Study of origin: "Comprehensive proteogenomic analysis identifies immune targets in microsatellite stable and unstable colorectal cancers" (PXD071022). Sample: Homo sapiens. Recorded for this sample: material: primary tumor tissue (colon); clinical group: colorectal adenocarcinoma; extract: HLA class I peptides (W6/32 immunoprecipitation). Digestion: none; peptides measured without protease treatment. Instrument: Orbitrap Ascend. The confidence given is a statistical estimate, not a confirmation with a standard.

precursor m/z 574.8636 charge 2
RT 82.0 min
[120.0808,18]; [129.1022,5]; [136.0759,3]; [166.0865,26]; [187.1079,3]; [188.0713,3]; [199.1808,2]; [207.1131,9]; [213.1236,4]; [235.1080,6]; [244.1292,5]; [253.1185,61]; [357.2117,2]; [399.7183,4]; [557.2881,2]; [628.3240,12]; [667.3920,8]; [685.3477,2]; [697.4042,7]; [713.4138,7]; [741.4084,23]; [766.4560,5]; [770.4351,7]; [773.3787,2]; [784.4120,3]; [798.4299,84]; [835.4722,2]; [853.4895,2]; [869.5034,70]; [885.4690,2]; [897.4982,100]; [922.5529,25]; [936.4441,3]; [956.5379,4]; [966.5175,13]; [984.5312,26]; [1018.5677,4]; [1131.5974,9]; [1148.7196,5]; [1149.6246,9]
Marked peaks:
166.0865  y1
697.4042  y5
922.5529  y7
199.1808  a2
1148.7196  precursor
120.0808  immonium F
136.0759  immonium Y
Plausible peptides:
* ILPKVIYRF [0.85]
* other [0.15]
Calculated mass: 1147.7118 Da
Precursor mass error: +0.8 ppm
Cleavages seen: 3 of 8
From protein: LINE-1 retrotransposable element ORF2 protein (O00370)
Taxon: Homo sapiens
Observed mass: 1147.713 Da
Apparently also in the isolation window: MPRTAALGVSF, 2+, precursor 575.31. Ions: y2 253.1185, b5 557.2881, b6 628.3240, b7 741.4084, b8 798.4299, b9 897.4982, b10 984.5312, y10 1018.5677